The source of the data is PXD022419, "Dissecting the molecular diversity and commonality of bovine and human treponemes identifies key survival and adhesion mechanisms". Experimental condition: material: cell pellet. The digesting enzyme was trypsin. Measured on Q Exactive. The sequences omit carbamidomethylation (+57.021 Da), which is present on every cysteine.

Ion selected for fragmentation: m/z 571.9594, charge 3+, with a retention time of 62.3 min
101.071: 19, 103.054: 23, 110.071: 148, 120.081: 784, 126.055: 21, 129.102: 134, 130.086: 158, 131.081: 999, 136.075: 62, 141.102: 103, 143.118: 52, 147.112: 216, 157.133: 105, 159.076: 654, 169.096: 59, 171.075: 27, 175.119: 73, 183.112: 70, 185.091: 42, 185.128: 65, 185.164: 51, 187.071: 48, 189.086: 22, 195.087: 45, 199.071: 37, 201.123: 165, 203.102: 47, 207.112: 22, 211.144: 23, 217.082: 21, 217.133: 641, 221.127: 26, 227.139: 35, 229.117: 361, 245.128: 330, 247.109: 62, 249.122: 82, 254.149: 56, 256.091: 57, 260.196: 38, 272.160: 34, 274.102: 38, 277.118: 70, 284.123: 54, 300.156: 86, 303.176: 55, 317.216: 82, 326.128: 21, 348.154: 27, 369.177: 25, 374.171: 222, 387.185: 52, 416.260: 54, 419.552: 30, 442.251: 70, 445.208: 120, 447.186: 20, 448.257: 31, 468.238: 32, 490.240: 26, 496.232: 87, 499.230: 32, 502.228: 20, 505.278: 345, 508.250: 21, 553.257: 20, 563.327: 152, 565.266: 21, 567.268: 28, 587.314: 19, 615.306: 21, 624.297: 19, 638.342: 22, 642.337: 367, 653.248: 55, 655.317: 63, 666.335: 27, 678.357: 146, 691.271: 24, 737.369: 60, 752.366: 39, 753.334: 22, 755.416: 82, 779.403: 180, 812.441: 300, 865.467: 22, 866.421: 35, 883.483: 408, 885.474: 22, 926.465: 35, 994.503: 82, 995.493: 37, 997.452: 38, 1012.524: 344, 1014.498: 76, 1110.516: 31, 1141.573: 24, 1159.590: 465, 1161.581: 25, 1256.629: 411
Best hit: SALDAPFEAGLHGMGIK, 99%
Molecular formula: C76H120N20O23S; Explained intensity: 75%; Backbone bonds with an ion: 14 of 16; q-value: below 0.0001; Protein: Cyclic nucleotide-binding domain-containing protein (HMPREF9195_00353, A0AA87NTG0); Position in protein: 257-273; Measured neutral mass: 1712.856 Da; Stretches of unproven order: S1-A2, A5-P6
What each peak is:
* 110.071 = H immonium
* 120.081 = F immonium
* 129.102 = y1-H2O
* 130.086 = y1-NH3
* 131.081 = a2
* 141.102 = int(AP-CO)
* 147.112 = y1
* 157.133 = int(AL-CO)
* 159.076 = b2
* 169.096 = int(AP)
* 185.128 = int(AL)
* 187.071 = int(DA)
* 195.087 = int(HG)
* 201.123 = int(LD-CO)
* 217.133 = int(PF-CO)
* 229.117 = int(LD)
* 245.128 = int(PF)
* 249.122 = int(FE-CO)
* 254.149 = b3-H2O
* 260.196 = y2
* 272.160 = b3
* 277.118 = int(FE)
* 284.123 = int(DAP)
* 300.156 = int(ALD)
* 317.216 = y3
* 326.128 = int(HGM)
* 348.154 = int(FEA)
* 369.177 = b4-H2O
* 374.171 = int(PFE)
* 387.185 = b4
* 445.208 = int(APFE)
* 448.257 = y4
* 502.228 = int(PFEAG)
* 505.278 = y5
* 642.337 = y6
* 755.416 = y7
* 812.441 = y8
* 883.483 = y9
* 994.503 = y10-H2O
* 995.493 = y10-NH3
* 1012.524 = y10
* 1141.573 = y11-H2O
* 1159.590 = y11
Likely co-fragmented peptide: ESFTDFLQR [z=2] - y1 175.119, b2 217.082, y2 303.176, y3 416.260, y4 563.327, y5 678.357, y6 779.403, y7 926.465